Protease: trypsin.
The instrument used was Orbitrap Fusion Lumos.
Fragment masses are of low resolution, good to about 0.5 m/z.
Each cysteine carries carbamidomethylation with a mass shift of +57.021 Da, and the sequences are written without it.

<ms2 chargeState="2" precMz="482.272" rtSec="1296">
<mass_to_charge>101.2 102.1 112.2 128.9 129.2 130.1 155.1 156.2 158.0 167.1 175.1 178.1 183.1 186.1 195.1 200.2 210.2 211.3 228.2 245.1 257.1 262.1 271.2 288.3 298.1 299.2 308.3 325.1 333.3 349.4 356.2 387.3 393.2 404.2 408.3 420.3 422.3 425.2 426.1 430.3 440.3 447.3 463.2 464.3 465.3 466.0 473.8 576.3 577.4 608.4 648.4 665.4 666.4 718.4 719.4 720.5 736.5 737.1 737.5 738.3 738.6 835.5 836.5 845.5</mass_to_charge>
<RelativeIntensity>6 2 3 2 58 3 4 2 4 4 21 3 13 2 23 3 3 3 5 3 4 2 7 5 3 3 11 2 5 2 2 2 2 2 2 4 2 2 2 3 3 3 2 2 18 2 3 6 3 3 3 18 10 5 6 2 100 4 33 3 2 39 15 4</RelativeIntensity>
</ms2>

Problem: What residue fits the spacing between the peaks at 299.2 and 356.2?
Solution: Taking the difference yields 57.0, in agreement with glycine (G), residue mass 57.0.

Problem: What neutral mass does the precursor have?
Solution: Multiplying (m/z − 1.00728) by 2 gives a neutral mass of 962.529 Da.

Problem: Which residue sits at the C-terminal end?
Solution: R (arginine).

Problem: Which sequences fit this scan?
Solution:
#1 KVAGQFASR (0.99)

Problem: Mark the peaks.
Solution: y1 175.1, y2 262.1, y3 333.3, y5 608.4, y6 665.4, y7 736.5, y8 835.5, b2 228.2, b3 299.2, b4 356.2, y6-NH3 648.4, y7-H2O 718.4, y7-NH3 719.4, b2-H2O 210.2, b2-NH3 211.3, a1 101.2, a2 200.2, a3 271.2, y6 M+1 666.4, y7-NH3 M+1 720.5, y8 M+1 836.5

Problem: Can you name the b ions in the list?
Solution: b2, b3 and b4.

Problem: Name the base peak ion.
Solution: The peak at m/z 736.5 comes from y7, that is, the last 7 residues (AGQFASR), charge 1+.

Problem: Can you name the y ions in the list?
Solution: y1, y2, y3, y5, y6, y7 and y8.